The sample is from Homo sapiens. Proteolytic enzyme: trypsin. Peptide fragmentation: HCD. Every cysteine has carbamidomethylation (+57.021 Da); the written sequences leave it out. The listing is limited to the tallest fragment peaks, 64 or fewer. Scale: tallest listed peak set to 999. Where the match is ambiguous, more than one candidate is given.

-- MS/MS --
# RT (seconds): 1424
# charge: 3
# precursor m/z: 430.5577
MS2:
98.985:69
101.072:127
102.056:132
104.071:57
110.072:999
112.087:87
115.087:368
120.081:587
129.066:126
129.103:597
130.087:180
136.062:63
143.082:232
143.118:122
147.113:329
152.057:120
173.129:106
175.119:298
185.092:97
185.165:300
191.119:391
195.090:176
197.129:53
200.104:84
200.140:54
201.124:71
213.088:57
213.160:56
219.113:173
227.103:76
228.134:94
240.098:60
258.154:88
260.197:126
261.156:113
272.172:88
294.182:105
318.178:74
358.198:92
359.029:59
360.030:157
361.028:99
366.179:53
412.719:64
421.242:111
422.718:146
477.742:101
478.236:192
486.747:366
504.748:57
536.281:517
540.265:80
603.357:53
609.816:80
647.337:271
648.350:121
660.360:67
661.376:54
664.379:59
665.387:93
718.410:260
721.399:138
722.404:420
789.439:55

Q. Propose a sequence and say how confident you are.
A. AFVQEAESRPR (confidence 99%)

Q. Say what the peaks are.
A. Imm-Q 101.072, Imm-E 102.056, Imm-R-NH3 112.087, Imm-F 120.081, y1 175.119, a2 191.119, b2 219.113, y4^2+ 258.154, y2 272.172, y6^2+ 358.198, y7^2+ 422.718, y8-H2O^2+ 477.742, y8-NH3^2+ 478.236, y8^2+ 486.747, y9^2+ 536.281, y10^2+ 609.816

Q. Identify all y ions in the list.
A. y1, y2, y4, y6, y7, y8, y9 and y10.

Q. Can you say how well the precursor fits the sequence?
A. Calculated m/z: 430.5581; error: -0.9 ppm.